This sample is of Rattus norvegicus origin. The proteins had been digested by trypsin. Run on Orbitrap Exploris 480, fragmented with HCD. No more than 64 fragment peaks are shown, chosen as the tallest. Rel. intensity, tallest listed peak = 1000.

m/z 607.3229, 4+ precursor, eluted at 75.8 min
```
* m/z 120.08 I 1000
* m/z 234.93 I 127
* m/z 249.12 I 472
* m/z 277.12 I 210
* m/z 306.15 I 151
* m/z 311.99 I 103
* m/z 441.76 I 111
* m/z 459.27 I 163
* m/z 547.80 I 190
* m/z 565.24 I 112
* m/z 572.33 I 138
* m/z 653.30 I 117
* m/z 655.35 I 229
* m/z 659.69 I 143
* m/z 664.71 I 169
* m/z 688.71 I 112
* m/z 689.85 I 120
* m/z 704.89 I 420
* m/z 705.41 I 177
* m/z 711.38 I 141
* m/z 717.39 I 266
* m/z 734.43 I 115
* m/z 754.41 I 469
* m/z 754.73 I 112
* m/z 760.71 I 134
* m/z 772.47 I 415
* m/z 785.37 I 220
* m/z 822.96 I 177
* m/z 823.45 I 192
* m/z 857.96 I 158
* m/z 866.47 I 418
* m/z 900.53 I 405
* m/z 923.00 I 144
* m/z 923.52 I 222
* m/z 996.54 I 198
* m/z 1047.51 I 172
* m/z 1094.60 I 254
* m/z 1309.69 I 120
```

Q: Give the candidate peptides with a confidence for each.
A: {"FESAFLSHVVSQH(cam)QSLLGNIR": "90%"}

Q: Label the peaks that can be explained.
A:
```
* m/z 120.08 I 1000 imm. F
* m/z 234.93 I 127 none
* m/z 249.12 I 472 a2
* m/z 277.12 I 210 b2
* m/z 306.15 I 151 int. SAF
* m/z 311.99 I 103 none
* m/z 441.76 I 111 y8-H2O^2+
* m/z 459.27 I 163 y4
* m/z 547.80 I 190 y9^2+
* m/z 565.24 I 112 none
* m/z 572.33 I 138 none
* m/z 653.30 I 117 none
* m/z 655.35 I 229 y11^2+
* m/z 659.69 I 143 none
* m/z 664.71 I 169 y17^3+
* m/z 688.71 I 112 none
* m/z 689.85 I 120 none
* m/z 704.89 I 420 y12^2+
* m/z 705.41 I 177 none
* m/z 711.38 I 141 none
* m/z 717.39 I 266 y19^3+
* m/z 734.43 I 115 none
* m/z 754.41 I 469 y13^2+
* m/z 754.73 I 112 none
* m/z 760.71 I 134 none
* m/z 772.47 I 415 y7
* m/z 785.37 I 220 none
* m/z 822.96 I 177 y14^2+
* m/z 823.45 I 192 none
* m/z 857.96 I 158 y15-NH3^2+
* m/z 866.47 I 418 y15^2+
* m/z 900.53 I 405 y8
* m/z 923.00 I 144 y16^2+
* m/z 923.52 I 222 none
* m/z 996.54 I 198 y17^2+
* m/z 1047.51 I 172 none
* m/z 1094.60 I 254 y9
* m/z 1309.69 I 120 y11
```